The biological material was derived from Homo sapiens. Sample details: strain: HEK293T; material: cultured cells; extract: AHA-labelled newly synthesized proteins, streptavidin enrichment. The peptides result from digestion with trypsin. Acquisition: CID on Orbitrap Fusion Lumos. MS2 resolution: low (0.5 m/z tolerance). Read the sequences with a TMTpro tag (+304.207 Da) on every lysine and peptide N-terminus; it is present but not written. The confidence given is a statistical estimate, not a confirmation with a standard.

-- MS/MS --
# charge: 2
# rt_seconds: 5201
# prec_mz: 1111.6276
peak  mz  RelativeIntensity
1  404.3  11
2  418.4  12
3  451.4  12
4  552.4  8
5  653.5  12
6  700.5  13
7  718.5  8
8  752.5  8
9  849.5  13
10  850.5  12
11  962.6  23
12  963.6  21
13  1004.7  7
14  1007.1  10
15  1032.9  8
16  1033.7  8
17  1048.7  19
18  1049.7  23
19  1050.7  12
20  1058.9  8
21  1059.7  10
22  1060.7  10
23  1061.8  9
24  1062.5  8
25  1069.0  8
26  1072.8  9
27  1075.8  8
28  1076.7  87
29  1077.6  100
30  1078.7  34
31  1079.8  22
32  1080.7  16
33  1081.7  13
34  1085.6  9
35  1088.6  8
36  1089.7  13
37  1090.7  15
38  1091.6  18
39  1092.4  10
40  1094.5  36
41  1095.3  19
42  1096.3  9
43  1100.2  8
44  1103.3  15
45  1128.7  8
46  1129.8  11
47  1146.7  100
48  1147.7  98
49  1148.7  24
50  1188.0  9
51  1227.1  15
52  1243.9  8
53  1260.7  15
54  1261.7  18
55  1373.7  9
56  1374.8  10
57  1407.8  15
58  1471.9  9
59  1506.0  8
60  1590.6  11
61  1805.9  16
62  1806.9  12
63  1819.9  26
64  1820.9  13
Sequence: IWNMLNPPAEVTTK
Probability correct: 0.99
Modifications: only the fixed ones | Formula: C89[13C]14H166N20[15N]4O27S | Bond coverage: 10 of 13 | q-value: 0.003 | From protein: X-ray repair cross-complementing protein 5 (XRCC5, P13010) | Protein's organism: Homo sapiens | Specificity: one end was not made by the enzyme
Ions assigned: 1146.7: y8; 1076.7: b6; 962.6: b5; 1049.7: y7; 1048.7: a6; 1260.7: y9; 849.5: b4; 700.5: b3-H2O; 653.5: y3; 418.4: b1; 451.4: y1; 1050.7: y7 iso1; 1129.8: y8-NH3; 1059.7: b6-NH3; 1373.7: y10; 1128.7: y8-H2O; 752.5: y4; 552.4: y2; 718.5: b3